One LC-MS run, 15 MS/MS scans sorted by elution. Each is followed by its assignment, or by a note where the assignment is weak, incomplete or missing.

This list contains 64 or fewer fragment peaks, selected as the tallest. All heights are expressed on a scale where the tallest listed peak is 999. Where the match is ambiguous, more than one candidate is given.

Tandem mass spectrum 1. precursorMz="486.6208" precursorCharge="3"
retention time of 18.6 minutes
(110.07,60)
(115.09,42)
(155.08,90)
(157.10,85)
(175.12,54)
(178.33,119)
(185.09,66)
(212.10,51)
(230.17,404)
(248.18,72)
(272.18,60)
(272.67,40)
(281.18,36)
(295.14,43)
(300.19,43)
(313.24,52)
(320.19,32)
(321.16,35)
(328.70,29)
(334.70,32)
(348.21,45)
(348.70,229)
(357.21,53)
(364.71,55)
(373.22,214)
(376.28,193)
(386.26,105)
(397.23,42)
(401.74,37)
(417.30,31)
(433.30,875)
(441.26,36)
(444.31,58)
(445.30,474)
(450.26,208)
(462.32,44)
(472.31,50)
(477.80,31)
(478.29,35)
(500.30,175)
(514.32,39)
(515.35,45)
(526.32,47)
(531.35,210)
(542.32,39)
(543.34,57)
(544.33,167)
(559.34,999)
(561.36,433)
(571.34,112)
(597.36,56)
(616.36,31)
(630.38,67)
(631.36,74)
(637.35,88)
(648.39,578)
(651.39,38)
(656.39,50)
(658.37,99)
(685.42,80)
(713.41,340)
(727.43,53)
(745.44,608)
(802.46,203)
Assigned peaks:
155.08  internal-PG
157.10  internal-PS-CO
185.09  internal-PS
212.10  internal-NP
230.17  tag ion
272.67  y3-NH3²⁺
281.18  y3²⁺
320.19  b4-NH3²⁺
328.70  b4²⁺
348.21  b5-H2O²⁺
348.70  b5-NH3²⁺
357.21  b5²⁺
364.71  y5-NH3²⁺
373.22  y5²⁺
376.28  y1
397.23  b6-NH3²⁺
401.74  y6²⁺
417.30  a2
433.30  y2
441.26  y7-H2O²⁺
444.31  internal-K[+229.1629]N-CO
445.30  b2
450.26  y7²⁺
472.31  internal-K[+229.1629]N
531.35  a3
542.32  b3-NH3
543.34  y3-H2O
544.33  y3-NH3
559.34  b3
561.36  y3
630.38  y4-H2O
631.36  y4-NH3
648.39  y4
656.39  b4
685.42  a5
713.41  b5
727.43  y5-H2O
745.44  y5
802.46  y6
Leading candidate: SK[+229.1629]NPGPSQGK[+229.1629]
Chance of being right: 99%
Error: +0.1 ppm; Organism: Homo sapiens; Neutral mass: 1456.841 Da

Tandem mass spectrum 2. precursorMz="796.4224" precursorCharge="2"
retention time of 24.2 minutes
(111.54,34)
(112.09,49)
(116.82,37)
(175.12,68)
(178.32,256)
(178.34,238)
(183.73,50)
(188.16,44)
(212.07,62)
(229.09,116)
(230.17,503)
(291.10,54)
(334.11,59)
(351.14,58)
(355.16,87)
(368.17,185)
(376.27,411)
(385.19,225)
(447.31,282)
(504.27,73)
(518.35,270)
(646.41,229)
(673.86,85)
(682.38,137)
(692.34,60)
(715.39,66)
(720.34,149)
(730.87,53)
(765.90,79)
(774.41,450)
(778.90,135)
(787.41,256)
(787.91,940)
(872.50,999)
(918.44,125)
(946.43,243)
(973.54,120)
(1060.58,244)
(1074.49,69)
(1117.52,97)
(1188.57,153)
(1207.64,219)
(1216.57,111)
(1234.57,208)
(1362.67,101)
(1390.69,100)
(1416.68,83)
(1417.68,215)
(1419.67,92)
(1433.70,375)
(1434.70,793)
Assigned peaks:
112.09  imm R-NH3
212.07  b2-NH3
229.09  b2
230.17  tag ion
355.16  internal-PEQ
368.17  b3-NH3
376.27  y1
385.19  b3
447.31  y2
518.35  y3
646.41  y4
673.86  y10-NH3²⁺
682.38  y10²⁺
720.34  b6
787.41  prec-H2O²⁺
787.91  prec-NH3²⁺
872.50  y6
918.44  a8
946.43  b8
973.54  y7
1060.58  y8
1074.49  b9
1188.57  a11
1207.64  y9
1216.57  b11
Leading candidate: NNRFSTPEQAAK[+229.1629]
Chance of being right: 99%
Error: -0.9 ppm; Organism: Homo sapiens; Neutral mass: 1590.830 Da

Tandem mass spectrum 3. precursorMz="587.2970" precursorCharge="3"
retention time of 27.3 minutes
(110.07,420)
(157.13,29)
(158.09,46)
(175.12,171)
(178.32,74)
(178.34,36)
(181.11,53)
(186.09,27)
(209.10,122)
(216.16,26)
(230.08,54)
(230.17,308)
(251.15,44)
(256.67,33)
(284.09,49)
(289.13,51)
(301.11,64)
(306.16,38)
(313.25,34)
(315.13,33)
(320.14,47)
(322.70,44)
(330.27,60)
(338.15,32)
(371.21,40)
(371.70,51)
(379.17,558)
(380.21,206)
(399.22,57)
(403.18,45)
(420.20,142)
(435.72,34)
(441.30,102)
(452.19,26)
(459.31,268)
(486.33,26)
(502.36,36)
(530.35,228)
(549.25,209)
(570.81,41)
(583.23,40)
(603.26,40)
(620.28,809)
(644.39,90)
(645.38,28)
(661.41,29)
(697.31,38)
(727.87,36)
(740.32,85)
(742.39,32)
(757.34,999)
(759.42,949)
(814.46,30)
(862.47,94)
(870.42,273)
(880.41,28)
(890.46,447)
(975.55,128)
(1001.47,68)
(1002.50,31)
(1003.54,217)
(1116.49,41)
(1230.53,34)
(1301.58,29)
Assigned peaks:
110.07  imm H
158.09  y1-NH3
175.12  y1
181.11  internal-HA-CO
186.09  internal-AN
209.10  internal-HA
230.08  internal-ND
230.17  tag ion
251.15  internal-IH
256.67  b3-H2O²⁺
289.13  y2-NH3
301.11  internal-AND
306.16  y2
315.13  internal-AEN
320.14  internal-HAE-H2O
322.70  b4²⁺
330.27  a1
338.15  internal-HAE
371.21  b5-H2O²⁺
371.70  b5-NH3²⁺
379.17  y6²⁺
380.21  b5²⁺
403.18  y3-NH3
420.20  y3
435.72  y7²⁺
441.30  b2-H2O
452.19  internal-HAEN
459.31  b2
502.36  a3
530.35  b3
549.25  y4
570.81  b8²⁺
603.26  y5-NH3
620.28  y5
644.39  b4
727.87  b11²⁺
740.32  y6-NH3
742.39  b5-NH3
757.34  y6
759.42  b5
862.47  a6
870.42  y7
890.46  b6
975.55  a7
1001.47  y8
1003.54  b7
1116.49  y9
1230.53  y10
1301.58  y11
Leading candidate: [+229.1629]-KTANDMIHAENMR
Chance of being right: 55%
Alternative assignments: K[+229.1629]TANDMIHAENMR [45%]
The peaks do not settle the modification site.
Organism: Homo sapiens; Neutral mass: 1758.869 Da

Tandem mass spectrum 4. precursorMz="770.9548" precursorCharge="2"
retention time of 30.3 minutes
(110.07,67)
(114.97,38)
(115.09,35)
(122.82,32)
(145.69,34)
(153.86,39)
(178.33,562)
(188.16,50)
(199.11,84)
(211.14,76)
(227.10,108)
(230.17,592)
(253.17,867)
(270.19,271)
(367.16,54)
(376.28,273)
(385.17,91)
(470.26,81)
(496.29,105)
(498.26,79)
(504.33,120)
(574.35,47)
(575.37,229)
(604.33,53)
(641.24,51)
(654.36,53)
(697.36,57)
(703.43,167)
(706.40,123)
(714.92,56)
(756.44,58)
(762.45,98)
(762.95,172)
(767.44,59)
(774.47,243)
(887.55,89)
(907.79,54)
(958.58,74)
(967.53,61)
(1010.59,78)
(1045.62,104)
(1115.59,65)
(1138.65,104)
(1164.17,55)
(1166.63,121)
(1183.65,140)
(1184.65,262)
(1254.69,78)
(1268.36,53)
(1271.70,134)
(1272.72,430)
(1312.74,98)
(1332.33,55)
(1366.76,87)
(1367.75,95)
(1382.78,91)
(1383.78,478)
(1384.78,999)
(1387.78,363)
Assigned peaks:
230.17  tag ion
253.17  b2-NH3
270.19  b2
376.28  y1
385.17  internal-PESA
496.29  b4
504.33  y2
575.37  y3
654.36  b6
703.43  y4
762.45  prec-NH3²⁺
762.95  prec-NH3²⁺+i
767.44  b7
774.47  y5
887.55  y6
958.58  y7
1045.62  y8
1254.69  y10-NH3
1271.70  y10
Leading candidate: LRPESALAQAQK[+229.1629]
Chance of being right: 99%
Error: +1.0 ppm; Organism: Homo sapiens; Neutral mass: 1539.895 Da

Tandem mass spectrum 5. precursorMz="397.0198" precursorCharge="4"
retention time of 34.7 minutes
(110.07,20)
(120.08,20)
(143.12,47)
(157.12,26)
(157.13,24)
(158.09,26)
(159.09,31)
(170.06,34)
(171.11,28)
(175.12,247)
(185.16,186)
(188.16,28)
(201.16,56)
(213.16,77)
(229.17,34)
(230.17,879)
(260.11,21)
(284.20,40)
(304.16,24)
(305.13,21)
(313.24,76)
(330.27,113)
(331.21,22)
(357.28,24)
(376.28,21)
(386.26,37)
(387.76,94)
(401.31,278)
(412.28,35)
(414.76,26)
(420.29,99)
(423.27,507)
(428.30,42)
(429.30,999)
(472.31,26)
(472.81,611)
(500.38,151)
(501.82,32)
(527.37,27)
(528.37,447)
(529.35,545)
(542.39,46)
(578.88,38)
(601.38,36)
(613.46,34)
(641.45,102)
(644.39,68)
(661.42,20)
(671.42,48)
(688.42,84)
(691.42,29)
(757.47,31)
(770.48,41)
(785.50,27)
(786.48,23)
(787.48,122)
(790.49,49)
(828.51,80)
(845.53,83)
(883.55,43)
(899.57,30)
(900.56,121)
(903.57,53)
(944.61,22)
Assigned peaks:
143.12  internal-AV-CO
158.09  y1-NH3
171.11  internal-AV
175.12  y1
185.16  internal-VL-CO
213.16  internal-VL
230.17  tag ion
284.20  internal-AVL
304.16  y2
330.27  a1
331.21  y3²⁺
386.26  y8³⁺
387.76  y4²⁺
401.31  a2
412.28  b2-NH3
414.76  y5-NH3²⁺
423.27  y5²⁺
429.30  b2
472.81  y6²⁺
500.38  a3
528.37  b3
529.35  y7²⁺
542.39  internal-ALK[+229.1629]
578.88  y8²⁺
613.46  a4
641.45  b4
644.39  y3-NH3
661.42  y3
757.47  y4-NH3
828.51  y5-NH3
845.53  y5
944.61  y6
Leading candidate: K[+229.1629]AVLVALK[+229.1629]ER
Chance of being right: 98%
Error: +0.5 ppm; Organism: Homo sapiens; Neutral mass: 1584.050 Da

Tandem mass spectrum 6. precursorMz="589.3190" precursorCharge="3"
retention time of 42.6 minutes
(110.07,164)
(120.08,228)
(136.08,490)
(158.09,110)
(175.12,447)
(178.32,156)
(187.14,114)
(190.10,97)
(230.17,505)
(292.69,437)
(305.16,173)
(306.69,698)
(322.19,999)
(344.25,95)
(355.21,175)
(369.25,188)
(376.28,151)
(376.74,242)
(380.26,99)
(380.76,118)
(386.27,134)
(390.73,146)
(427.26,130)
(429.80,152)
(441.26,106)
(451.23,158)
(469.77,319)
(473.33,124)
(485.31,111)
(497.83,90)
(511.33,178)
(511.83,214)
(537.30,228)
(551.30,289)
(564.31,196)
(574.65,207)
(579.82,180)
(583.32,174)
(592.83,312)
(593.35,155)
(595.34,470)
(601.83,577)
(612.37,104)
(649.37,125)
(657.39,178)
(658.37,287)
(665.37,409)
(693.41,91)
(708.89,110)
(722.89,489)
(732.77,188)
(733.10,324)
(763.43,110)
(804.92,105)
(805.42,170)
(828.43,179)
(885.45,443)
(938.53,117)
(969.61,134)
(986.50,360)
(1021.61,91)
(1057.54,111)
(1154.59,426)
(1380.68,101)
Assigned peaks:
120.08  imm F
136.08  imm Y
158.09  y1-NH3
175.12  y1
230.17  tag ion
305.16  y2-NH3
306.69  b3²⁺
322.19  y2
355.21  b4²⁺
386.27  b1
390.73  b5²⁺
441.26  b6²⁺
451.23  y3
469.77  b7²⁺
551.30  b8²⁺
564.31  y4
583.32  prec-H2O³⁺
592.83  b9-H2O²⁺
595.34  b3-NH3
601.83  b9²⁺
612.37  b3
649.37  b10-H2O²⁺
658.37  b10²⁺
665.37  y5
722.89  b11²⁺
763.43  b5-NH3
828.43  y6
885.45  y7
938.53  b7
986.50  y8
1057.54  y9
1154.59  y10
1380.68  y12
Leading candidate: [+229.1629]-RPEPATGYTLEFR
Chance of being right: 99%
Error: -0.6 ppm; Organism: Homo sapiens; Neutral mass: 1764.935 Da

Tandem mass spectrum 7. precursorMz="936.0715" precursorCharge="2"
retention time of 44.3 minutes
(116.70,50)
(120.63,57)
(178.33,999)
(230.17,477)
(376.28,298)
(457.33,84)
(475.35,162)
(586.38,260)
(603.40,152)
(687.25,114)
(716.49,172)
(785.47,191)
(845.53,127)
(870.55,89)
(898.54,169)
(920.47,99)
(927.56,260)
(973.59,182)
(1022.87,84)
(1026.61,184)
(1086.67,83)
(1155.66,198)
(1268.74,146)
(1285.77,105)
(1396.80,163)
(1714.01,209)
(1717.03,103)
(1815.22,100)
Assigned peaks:
230.17  tag ion
376.28  y1
457.33  b2
475.35  y2
586.38  b3
603.40  y3
716.49  y4
785.47  b5
845.53  y5
927.56  prec-NH3²⁺
973.59  y6
1026.61  b7
1086.67  y7
1155.66  b8
1268.74  b9
1285.77  y9
1396.80  b10
Leading candidate: K[+229.1629]VEAQLQELQVK[+229.1629]
Chance of being right: 95%
Alternative assignments: [+229.1629]-KVEAQLQELQVK[+229.1629] [5%]
The peaks do not settle the modification site.
Error: -0.5 ppm; Organism: Homo sapiens; Neutral mass: 1870.128 Da

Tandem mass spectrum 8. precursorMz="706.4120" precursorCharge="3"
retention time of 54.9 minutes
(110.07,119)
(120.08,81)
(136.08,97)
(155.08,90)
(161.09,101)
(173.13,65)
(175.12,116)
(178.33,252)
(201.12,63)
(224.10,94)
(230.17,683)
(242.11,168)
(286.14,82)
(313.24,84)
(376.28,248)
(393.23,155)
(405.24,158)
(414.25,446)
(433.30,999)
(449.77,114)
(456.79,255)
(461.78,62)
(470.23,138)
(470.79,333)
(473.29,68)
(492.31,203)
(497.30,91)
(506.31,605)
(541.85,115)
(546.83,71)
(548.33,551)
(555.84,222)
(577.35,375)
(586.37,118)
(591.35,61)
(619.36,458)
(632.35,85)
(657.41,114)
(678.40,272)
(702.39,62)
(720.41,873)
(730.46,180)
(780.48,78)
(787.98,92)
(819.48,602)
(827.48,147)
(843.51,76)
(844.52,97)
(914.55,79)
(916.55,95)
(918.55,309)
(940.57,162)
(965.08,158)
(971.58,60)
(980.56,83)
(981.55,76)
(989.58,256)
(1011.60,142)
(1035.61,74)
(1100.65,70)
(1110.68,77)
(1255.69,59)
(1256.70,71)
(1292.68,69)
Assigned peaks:
155.08  internal-PG
161.09  a2
173.13  internal-SL-CO
201.12  internal-SL
224.10  internal-SPG-H2O
230.17  tag ion
242.11  internal-SPG
286.14  b3
376.28  y1
433.30  y2
470.23  internal-PGSLD
473.29  internal-DK[+229.1629]
548.33  y3
586.37  internal-LDK[+229.1629]
619.36  y4
657.41  internal-DK[+229.1629]IA
720.41  y5
787.98  y11²⁺
819.48  y6
827.48  internal-PGSLDK[+229.1629]
844.52  y12²⁺
916.55  y14²⁺
918.55  y7
965.08  y15²⁺
971.58  y8-H2O
989.58  y8
Leading candidate: TSPGSLDK[+229.1629]IAVVTADGK[+229.1629]
Chance of being right: 99%
Error: -0.2 ppm; Organism: Homo sapiens; Neutral mass: 2116.214 Da

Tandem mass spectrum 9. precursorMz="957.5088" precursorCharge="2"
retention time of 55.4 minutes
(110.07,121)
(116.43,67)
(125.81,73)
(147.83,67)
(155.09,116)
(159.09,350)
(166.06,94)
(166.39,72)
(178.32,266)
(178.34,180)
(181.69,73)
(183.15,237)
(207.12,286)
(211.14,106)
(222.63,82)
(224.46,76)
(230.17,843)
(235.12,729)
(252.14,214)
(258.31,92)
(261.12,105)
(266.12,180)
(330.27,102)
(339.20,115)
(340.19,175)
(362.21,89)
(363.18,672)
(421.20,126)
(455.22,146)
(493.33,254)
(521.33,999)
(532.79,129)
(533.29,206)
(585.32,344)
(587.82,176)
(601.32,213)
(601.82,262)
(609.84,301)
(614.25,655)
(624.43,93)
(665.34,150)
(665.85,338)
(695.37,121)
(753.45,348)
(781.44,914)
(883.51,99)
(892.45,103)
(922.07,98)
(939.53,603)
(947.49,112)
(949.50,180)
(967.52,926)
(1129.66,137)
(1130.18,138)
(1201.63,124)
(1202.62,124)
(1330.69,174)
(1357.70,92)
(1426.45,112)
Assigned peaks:
110.07  imm H
159.09  imm W
230.17  tag ion
330.27  a1
339.20  internal-QPI
340.19  internal-PIE
363.18  internal-PHQ
421.20  internal-WPH
493.33  a2
521.33  b2
532.79  b6²⁺
585.32  y5
601.32  b7²⁺
601.82  b7²⁺+i
665.34  b8²⁺
695.37  y6-H2O
753.45  a4
781.44  b4
939.53  a5
947.49  y8
967.52  b5
1201.63  b7
Leading candidate: K[+229.1629]YPYWPHQPIENL
Chance of being right: 60%
Neutral mass: 1913.003 Da

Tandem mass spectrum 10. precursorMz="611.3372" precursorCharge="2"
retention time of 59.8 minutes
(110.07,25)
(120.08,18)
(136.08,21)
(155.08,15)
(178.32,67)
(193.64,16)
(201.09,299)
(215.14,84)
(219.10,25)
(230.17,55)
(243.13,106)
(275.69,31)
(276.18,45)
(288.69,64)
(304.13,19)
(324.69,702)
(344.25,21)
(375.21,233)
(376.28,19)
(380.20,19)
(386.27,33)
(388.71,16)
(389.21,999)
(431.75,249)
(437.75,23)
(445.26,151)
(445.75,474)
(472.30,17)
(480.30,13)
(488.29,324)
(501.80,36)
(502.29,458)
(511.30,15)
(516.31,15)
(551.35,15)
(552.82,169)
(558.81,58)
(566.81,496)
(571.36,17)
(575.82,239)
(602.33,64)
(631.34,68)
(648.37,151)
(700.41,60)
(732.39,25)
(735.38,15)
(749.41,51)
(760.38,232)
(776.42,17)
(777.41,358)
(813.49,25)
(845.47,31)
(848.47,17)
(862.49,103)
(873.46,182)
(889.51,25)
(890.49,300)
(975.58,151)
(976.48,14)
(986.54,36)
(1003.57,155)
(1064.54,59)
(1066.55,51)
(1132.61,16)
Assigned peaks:
120.08  imm F
201.09  y2-H2O
215.14  internal-EI-CO
219.10  y2
230.17  tag ion
243.13  internal-EI
380.20  b4-H2O²⁺
386.27  b1
389.21  b4²⁺
445.75  b5²⁺
502.29  b6²⁺
516.31  b2-NH3
566.81  b7²⁺
602.33  prec-H2O²⁺
631.34  b3-NH3
648.37  b3
749.41  a4
760.38  b4-NH3
777.41  b4
862.49  a5
873.46  b5-NH3
890.49  b5
975.58  a6
986.54  b6-NH3
1003.57  b6
1132.61  b7
Leading candidate: [+229.1629]-RFDEILEA
Chance of being right: 99%
Error: -0.4 ppm; Organism: Homo sapiens; Neutral mass: 1220.660 Da

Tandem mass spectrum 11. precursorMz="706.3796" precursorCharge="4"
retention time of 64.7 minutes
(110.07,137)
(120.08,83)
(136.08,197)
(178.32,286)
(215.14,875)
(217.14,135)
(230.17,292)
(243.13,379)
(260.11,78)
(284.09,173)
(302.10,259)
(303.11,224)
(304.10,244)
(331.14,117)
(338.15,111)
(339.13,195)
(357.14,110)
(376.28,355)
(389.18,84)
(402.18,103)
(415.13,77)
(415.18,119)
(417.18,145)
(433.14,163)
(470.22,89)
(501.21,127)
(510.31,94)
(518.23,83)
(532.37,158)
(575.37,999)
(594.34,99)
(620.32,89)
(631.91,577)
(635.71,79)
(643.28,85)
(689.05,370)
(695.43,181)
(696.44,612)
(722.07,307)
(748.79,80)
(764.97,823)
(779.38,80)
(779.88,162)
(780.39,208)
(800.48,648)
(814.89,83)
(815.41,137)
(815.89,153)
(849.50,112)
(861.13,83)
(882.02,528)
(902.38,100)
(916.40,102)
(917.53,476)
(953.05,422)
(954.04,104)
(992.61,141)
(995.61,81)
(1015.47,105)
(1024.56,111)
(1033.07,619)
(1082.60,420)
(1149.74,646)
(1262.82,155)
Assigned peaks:
110.07  imm H
136.08  imm Y
215.14  a2
230.17  tag ion
243.13  b2
260.11  internal-VC[+57.0215]
284.09  internal-EGD-H2O
302.10  internal-EGD
303.11  internal-C[+57.0215]AA
304.10  internal-GDM
331.14  internal-VC[+57.0215]A
338.15  internal-AHE
376.28  y1
402.18  internal-VC[+57.0215]AA
415.18  b4
417.18  internal-GDMI
433.14  internal-EGDM
501.21  internal-YAHE
510.31  y9³⁺
532.37  y3
575.37  y6²⁺
631.91  y7²⁺
635.71  y13³⁺
689.05  y14³⁺
695.43  y4
696.44  y8²⁺
722.07  y15³⁺
764.97  y9²⁺
800.48  y10²⁺
882.02  y11²⁺
917.53  y12²⁺
953.05  y13²⁺
1024.56  y14-NH3²⁺
1033.07  y14²⁺
1082.60  y15²⁺
1149.74  y6
1262.82  y7
Leading candidate: IEGDMIVC[+57.0215]AAYAHELPK[+229.1629]YGVK[+229.1629]
Chance of being right: 99%
Error: -0.7 ppm; Organism: Homo sapiens; Neutral mass: 2821.489 Da

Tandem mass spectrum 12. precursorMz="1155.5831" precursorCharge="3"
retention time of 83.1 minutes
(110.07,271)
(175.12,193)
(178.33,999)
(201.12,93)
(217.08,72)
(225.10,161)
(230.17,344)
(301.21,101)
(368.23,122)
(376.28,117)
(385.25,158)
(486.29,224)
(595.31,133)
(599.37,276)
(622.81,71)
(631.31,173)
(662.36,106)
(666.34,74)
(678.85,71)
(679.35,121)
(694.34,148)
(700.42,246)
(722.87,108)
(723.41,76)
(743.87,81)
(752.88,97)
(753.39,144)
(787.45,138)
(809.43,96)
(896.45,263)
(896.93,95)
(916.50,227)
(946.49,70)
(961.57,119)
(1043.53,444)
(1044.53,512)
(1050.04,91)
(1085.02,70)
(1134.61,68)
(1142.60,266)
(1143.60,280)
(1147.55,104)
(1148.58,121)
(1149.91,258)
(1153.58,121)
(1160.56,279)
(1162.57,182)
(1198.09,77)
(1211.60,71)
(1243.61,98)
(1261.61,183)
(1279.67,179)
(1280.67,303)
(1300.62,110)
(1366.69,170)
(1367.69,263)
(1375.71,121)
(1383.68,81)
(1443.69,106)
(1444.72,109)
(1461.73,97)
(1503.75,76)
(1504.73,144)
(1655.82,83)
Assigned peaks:
110.07  imm H
175.12  y1
201.12  internal-LS
217.08  internal-SE
225.10  internal-HS
230.17  tag ion
301.21  b1
368.23  y3-NH3
385.25  y3
486.29  b3
599.37  b4
662.36  y6
700.42  b5
743.87  y13-NH3²⁺
787.45  b6
809.43  y7
916.50  b7
1043.53  y9
1044.53  y9+i
1142.60  y10
1143.60  y10+i
1160.56  b9
1243.61  b10-H2O
1261.61  b10
1279.67  y11
1280.67  y11+i
1366.69  y12
1367.69  y12+i
1461.73  b12
1503.75  y13
Leading candidate: [+229.1629]-AGQLTSEEDTLSLVTADHSHVFSFGGYPLR isolated at M+1
Chance of being right: 99%
Neutral mass: 3463.727 Da (M+1 peak)

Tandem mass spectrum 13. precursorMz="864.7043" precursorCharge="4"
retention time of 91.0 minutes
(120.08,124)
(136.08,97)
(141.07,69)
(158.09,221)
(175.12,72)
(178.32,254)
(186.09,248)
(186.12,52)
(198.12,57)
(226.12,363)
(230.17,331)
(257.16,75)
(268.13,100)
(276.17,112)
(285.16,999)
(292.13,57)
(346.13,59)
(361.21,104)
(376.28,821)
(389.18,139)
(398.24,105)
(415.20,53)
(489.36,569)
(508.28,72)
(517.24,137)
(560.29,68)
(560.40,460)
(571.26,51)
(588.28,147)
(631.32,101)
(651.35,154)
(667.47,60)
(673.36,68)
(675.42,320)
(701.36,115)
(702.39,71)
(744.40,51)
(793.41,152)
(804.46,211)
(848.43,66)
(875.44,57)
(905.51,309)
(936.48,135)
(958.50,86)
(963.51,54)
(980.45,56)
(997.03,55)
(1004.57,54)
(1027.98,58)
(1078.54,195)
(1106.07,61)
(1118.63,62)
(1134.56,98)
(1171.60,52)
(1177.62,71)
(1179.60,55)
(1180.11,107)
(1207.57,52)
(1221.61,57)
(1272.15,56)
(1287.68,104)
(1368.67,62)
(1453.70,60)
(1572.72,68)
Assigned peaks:
120.08  imm F
136.08  imm Y
158.09  a2
186.09  b2
198.12  internal-PQ-CO
226.12  internal-PQ
230.17  tag ion
257.16  a3
268.13  b3-NH3
285.16  b3
292.13  internal-QY
346.13  internal-TED
376.28  y1
389.18  internal-PQY
398.24  b4
489.36  y2
517.24  internal-PQYQ
560.40  y3
588.28  internal-PQYQA
675.42  y4
701.36  internal-PQYQAL
804.46  y5
905.51  y6
997.03  y13²⁺
1004.57  y7
1106.07  y15²⁺
1118.63  y8
1179.60  y16²⁺
1180.11  y16²⁺+i
Leading candidate: NAVIPQYQALFSMDK[+229.1629]C[+57.0215]ELNVTEDALK[+229.1629]
Chance of being right: 99%
Error: -0.0 ppm; Organism: Homo sapiens; Neutral mass: 3454.788 Da

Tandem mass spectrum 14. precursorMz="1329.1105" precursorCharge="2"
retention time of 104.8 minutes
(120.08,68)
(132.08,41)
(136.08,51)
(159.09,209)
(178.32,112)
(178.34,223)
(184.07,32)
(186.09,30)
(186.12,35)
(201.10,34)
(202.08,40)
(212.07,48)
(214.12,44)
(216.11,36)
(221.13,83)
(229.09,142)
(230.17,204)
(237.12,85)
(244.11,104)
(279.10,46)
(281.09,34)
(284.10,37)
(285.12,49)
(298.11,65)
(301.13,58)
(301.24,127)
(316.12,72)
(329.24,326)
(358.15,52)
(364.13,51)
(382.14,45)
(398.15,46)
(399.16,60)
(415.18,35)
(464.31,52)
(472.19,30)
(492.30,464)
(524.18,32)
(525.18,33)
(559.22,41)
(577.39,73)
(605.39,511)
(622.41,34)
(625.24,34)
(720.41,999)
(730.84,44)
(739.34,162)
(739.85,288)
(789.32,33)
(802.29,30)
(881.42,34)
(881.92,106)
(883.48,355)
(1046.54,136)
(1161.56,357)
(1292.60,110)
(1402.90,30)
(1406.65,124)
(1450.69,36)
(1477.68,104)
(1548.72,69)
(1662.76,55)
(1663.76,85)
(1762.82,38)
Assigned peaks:
120.08  imm F
136.08  imm Y
159.09  imm W
184.07  internal-NS-H2O
186.09  internal-NA
186.12  internal-NV-CO
201.10  internal-NN-CO
202.08  internal-NS
214.12  internal-NV
216.11  internal-GW-CO
229.09  internal-NN
230.17  tag ion
237.12  y2
244.11  internal-GW
279.10  internal-N[+0.9840]Y
298.11  internal-NNS-H2O
301.13  internal-WN
301.24  a1
316.12  internal-NNS
329.24  b1
358.15  internal-GWN
464.31  a2
472.19  internal-GWNN
492.30  b2
524.18  internal-YDMN
577.39  a3
605.39  b3
720.41  b4
883.48  b5
1046.54  b6
1161.56  b7
1292.60  b8
1406.65  b9
1477.68  b10
1548.72  b11
1662.76  b12
1663.76  b12+i
Leading candidate: [+229.1629]-VYIN[+0.9840]YYDMNAANVGWNNSTFA
Chance of being right: 99%
Error: -1.6 ppm; Organism: Homo sapiens; Neutral mass: 2656.206 Da

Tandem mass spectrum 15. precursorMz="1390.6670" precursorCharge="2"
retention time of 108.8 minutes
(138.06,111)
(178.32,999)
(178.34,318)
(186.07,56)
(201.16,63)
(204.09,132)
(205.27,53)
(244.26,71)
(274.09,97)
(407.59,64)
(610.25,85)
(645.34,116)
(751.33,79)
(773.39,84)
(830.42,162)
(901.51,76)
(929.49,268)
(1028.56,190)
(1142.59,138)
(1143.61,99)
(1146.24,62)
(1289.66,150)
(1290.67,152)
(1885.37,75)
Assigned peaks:
645.34  b4
751.33  internal-PYDDFI
773.39  b5
830.42  b6
929.49  b7
1028.56  b8
1142.59  b9
1289.66  b10
1290.67  b10+i
Leading candidate: [+229.1629]-DTAQQGVVNFPYDDFIQC[+57.0215]VM[+15.9949]SV isolated at M+2
Chance of being right: 85%
Organism: Homo sapiens; Neutral mass: 2779.319 Da (M+2 peak)

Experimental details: The biological material was derived from Homo sapiens. Sample details: material: cultured cells. The digesting enzyme was trypsin. MS instrument: Orbitrap Fusion Lumos | fragmentation: HCD.